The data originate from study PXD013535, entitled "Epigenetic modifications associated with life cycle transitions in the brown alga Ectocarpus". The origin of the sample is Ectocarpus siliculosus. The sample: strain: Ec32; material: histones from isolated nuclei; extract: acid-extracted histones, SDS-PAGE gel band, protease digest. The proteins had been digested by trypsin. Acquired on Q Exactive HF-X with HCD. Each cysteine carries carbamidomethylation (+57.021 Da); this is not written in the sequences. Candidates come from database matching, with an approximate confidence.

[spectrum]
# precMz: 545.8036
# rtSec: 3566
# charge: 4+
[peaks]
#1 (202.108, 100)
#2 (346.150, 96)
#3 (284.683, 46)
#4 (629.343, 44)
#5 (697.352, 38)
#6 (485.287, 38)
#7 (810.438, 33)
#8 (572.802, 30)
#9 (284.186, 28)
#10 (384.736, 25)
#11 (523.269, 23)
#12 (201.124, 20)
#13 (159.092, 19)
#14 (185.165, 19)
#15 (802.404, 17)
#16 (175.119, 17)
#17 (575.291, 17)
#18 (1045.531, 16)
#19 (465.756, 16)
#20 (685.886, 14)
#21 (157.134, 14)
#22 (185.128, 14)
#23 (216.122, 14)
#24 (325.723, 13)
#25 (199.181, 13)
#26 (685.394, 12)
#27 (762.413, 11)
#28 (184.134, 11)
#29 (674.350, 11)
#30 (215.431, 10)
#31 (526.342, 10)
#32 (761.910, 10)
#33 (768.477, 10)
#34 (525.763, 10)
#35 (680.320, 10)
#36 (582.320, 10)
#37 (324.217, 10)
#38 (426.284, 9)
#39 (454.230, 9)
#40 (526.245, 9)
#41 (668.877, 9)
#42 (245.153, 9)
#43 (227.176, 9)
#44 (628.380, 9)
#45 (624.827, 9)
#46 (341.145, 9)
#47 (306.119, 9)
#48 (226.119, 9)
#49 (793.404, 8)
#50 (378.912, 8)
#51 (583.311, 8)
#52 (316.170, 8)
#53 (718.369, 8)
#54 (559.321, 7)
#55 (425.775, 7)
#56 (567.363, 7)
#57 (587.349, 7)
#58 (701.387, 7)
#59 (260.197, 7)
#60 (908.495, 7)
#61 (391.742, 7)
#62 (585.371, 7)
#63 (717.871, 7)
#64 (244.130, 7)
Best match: DLKPENLLLVDKQDNANLK, firm
Calculated monoisotopic mass: 2179.1848 Da
Protein match: N/a (CDPK:5, D8LE50)
Observed mass: 2179.185 Da
Residues the ladder does not order: D1-E5, N15-N17, L18-K19
Fragment matches: y2 +LK 260.20, y5 +NAN 559.32, y6 +D 674.35, y7 +Q 802.40, y8++ +K 465.76, y9 +D 1045.53, y9++ 523.27, y10++ +V 572.80, y11++ +L 629.34, y12++ +L 685.89, b5 583.31, b6 +N 697.35, b7 +L 810.44, b6-NH3 680.32, b7-NH3 793.40, a2 201.12, int PEN 341.15, int PENL 454.23